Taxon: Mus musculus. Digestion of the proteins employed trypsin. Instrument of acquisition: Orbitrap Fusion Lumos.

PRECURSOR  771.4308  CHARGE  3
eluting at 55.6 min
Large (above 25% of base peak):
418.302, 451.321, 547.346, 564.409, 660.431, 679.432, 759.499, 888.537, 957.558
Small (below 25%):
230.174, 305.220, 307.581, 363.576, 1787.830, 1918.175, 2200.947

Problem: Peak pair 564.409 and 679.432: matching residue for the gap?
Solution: Gap: 115.023 | Match: aspartate (D) | Residue mass: 115.027

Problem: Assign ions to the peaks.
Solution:
- b1+, 418.302
- y1+, 451.321
- b2+, 547.346
- y2+, 564.409
- b3+, 660.431
- y3+, 679.432
- b4+, 759.499
- b5+, 888.537
- b6-H2O+, 957.558

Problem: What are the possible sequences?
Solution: (+304.21)-LELVESLDSDEVDLK(+304.21)
Reliability: very strong